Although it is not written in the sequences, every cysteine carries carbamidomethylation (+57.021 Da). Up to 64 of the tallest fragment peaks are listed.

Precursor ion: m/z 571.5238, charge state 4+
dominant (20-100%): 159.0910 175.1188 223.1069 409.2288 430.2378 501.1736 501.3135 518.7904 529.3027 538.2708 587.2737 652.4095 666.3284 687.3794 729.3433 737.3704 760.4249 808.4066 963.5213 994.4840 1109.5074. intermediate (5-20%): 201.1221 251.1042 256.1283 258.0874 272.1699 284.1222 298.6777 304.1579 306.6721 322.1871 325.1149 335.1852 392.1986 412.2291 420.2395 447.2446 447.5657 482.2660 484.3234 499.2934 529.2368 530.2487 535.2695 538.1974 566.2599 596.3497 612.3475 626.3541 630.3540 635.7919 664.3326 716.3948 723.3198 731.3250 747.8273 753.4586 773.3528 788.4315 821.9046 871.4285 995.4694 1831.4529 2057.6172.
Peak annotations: 175.1188 -> y1 +R, 409.2288 -> y3 +PH, 538.2708 -> y4 +E, 666.3284 -> y5 +Q, 737.3704 -> y6 +A, 808.4066 -> y7 +A, 994.4840 -> y8 +W, 1109.5074 -> y9 +D, 747.8273 -> y12(2+) +PCQ, 430.2378 -> b4, 529.3027 -> b5 +V, 630.3540 -> b6 +T, 687.3794 -> b7 +G, 788.4315 -> b8 +T, 773.3528 -> b14(2+), 392.1986 -> y3-NH3, 412.2291 -> b4-H2O, 612.3475 -> b6-H2O, 306.6721 -> b6-H2O(2+), 335.1852 -> b7-H2O(2+), 635.7919 -> b12-H2O(2+), 501.3135 -> a5, 760.4249 -> a8, 201.1221 -> internal TV, 256.1283 -> internal GTP, 258.0874 -> internal PC, 501.1736 -> internal PCQD, 159.0910 -> imm. W
First choice: RATTVTGTPCQDWAAQEPHR with an M+1 precursor
ID confidence: 0.90
Monoisotopic mass: 2281.0658 Da
Backbone bonds with an ion: 13 of 19
Protein match: Plasminogen (PLG, P00747)
Species: Homo sapiens
Precursor neutral mass: 2282.066 Da (M+1 peak)

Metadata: Sample: Homo sapiens. The sample: material: urine; method: MStern blot, Q Exactive, 75 min gradient, DDA. Digestion was done with trypsin. Fragmentation used: HCD.